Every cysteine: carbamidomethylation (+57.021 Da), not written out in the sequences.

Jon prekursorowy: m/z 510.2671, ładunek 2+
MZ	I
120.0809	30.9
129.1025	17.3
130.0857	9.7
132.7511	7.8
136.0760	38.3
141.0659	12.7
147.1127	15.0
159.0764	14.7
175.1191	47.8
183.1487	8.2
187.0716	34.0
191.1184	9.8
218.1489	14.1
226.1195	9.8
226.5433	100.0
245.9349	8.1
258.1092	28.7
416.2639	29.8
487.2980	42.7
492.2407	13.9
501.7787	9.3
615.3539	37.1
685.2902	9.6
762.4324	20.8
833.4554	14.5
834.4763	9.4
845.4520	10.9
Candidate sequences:
1. GEAFQAGLAR | 99%
Modifications: none; Molecular formula: C44H70N14O14; Calculated monoisotopic mass: 1018.5196 Da; Explained intensity: 50%; Cleavages seen: 6 of 9; Precursor neutral mass: 1018.520 Da; Residues whose order the peaks leave open: G1-E2, G7-A9
Peak labels: 175.1191 (y1+ +R) | 416.2639 (y4+ +GLA) | 487.2980 (y5+ +A) | 615.3539 (y6+ +Q) | 762.4324 (y7+ +F) | 833.4554 (y8+ +A) | 187.0716 (b2+ +GE) | 258.1092 (b3+ +A) | 159.0764 (a2+) | 120.0809 (imm F)

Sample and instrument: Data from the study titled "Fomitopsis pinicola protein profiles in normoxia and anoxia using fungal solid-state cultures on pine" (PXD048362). Sample from Fomitopsis pinicola. enzyme=trypsin. The spectra were recorded on Orbitrap Exploris 480.